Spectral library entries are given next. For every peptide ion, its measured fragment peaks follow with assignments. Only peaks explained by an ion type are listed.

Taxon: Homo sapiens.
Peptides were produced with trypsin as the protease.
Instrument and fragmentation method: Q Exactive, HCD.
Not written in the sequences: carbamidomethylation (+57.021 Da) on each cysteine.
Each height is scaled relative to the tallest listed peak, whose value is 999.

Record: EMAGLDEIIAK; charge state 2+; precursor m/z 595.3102
101.07 -> 152 = AG-CO internal, 102.06 -> 282 = a1, 104.05 -> 98 = immonium M, 129.07 -> 110 = AG internal, 129.10 -> 522 = y1-H2O, 130.09 -> 194 = y1-NH3, 143.12 -> 506 = GL-CO internal, 147.11 -> 331 = y1,
171.11 -> 205 = GL internal, 185.13 -> 32 = IA internal, 200.14 -> 42 = y2-H2O, 201.12 -> 137 = y2-NH3, 215.14 -> 110 = EI-CO internal, 218.15 -> 389 = y2, 229.12 -> 88 = LD internal, 233.10 -> 846 = a2,
242.15 -> 108 = AGL internal, 243.08 -> 187 = b2-H2O, 243.13 -> 46 = EI internal, 245.08 -> 138 = DE internal, 260.11 -> 35 = MAG internal, 261.09 -> 289 = b2, 286.14 -> 135 = GLD internal, 314.12 -> 488 = b3-H2O,
331.23 -> 317 = y3, 357.18 -> 50 = AGLD internal, 358.16 -> 229 = LDE internal, 371.14 -> 368 = b4-H2O, 401.24 -> 42 = y7++, 415.18 -> 119 = GLDE internal, 444.32 -> 195 = y4, 471.24 -> 161 = LDEI internal,
484.22 -> 33 = b5-H2O, 573.36 -> 197 = y5, 599.25 -> 84 = b6-H2O, 688.39 -> 979 = y6, 801.47 -> 243 = y7, 858.49 -> 805 = y8, 929.53 -> 999 = y9
ID confidence: secure

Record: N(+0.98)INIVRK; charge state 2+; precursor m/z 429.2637
112.09 -> 45 = immonium R-NH3, 129.10 -> 231 = y1-H2O, 130.09 -> 45 = y1-NH3, 147.11 -> 62 = y1, 200.14 -> 64 = IN-CO internal, 201.12 -> 999 = a2, 228.13 -> 53 = IN internal, 229.12 -> 126 = b2,
286.19 -> 20 = y2-NH3, 303.21 -> 38 = y2, 306.70 -> 13 = y5-NH3++, 315.21 -> 64 = y5++, 343.16 -> 74 = b3, 371.75 -> 40 = y6++, 385.25 -> 21 = y3-NH3, 402.28 -> 199 = y3,
483.30 -> 38 = NIVR internal, 515.37 -> 189 = y4, 612.38 -> 151 = y5-NH3, 629.41 -> 798 = y5
ID confidence: secure

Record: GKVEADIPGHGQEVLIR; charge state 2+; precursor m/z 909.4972
101.11 -> 11 = immonium K, 175.12 -> 43 = y1, 186.12 -> 62 = b2, 229.12 -> 19 = VE internal, 267.18 -> 36 = b3-H2O, 285.19 -> 38 = b3, 300.15 -> 13 = VEA internal, 316.11 -> 17 = EAD internal,
396.22 -> 12 = b4-H2O, 401.29 -> 18 = y3, 414.23 -> 38 = b4, 415.18 -> 33 = VEAD internal, 429.20 -> 15 = EADI internal, 467.26 -> 10 = b5-H2O, 485.27 -> 52 = b5, 500.35 -> 23 = y4,
553.31 -> 62 = y10++, 582.29 -> 35 = b6-H2O, 600.30 -> 118 = b6, 609.85 -> 24 = y11++, 667.37 -> 10 = y12++, 685.39 -> 59 = a7, 695.37 -> 32 = b7-H2O, 702.88 -> 15 = y13++,
713.38 -> 170 = b7, 767.41 -> 22 = y14++, 814.48 -> 81 = y7, 816.94 -> 36 = y15++, 900.49 -> 31 = precursor-H2O++, 951.54 -> 32 = y8, 1004.51 -> 26 = b10, 1008.56 -> 52 = y9,
1087.60 -> 13 = y10-H2O, 1088.59 -> 28 = y10-NH3, 1105.61 -> 999 = y10, 1218.69 -> 127 = y11, 1333.72 -> 98 = y12, 1404.76 -> 68 = y13, 1533.80 -> 58 = y14, 1632.88 -> 13 = y15,
1643.88 -> 17 = b16
ID confidence: secure

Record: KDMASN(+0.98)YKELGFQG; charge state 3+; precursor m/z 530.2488
101.07 -> 188 = immonium Q, 102.06 -> 43 = immonium E, 104.05 -> 22 = immonium M, 120.08 -> 999 = immonium F, 136.08 -> 158 = immonium Y, 159.08 -> 21 = AS internal, 177.10 -> 101 = GF-CO internal, 186.09 -> 120 = y2-H2O,
187.07 -> 344 = y2-NH3, 204.10 -> 58 = y2, 205.10 -> 40 = GF internal, 215.14 -> 82 = EL-CO internal, 225.12 -> 27 = EL-H2O internal, 226.12 -> 48 = b2-H2O, 227.10 -> 23 = b2-NH3, 243.13 -> 26 = EL internal,
244.13 -> 80 = b2, 276.13 -> 31 = FQ internal, 300.15 -> 38 = ELG internal, 334.14 -> 29 = y3-NH3, 375.17 -> 63 = b3, 428.25 -> 53 = KELG internal, 446.21 -> 80 = b4, 515.23 -> 23 = b5-H2O,
525.73 -> 38 = b9-H2O++, 533.24 -> 45 = b5, 534.74 -> 58 = b9++, 591.28 -> 20 = b10++, 610.78 -> 32 = b11-H2O++, 619.79 -> 93 = b11++, 630.25 -> 29 = b6-H2O, 648.26 -> 153 = b6,
684.32 -> 22 = b12-H2O++, 693.32 -> 35 = b12++, 783.33 -> 29 = a7, 811.33 -> 157 = b7, 939.42 -> 66 = b8, 1050.45 -> 27 = b9-H2O, 1068.47 -> 36 = b9
ID confidence: secure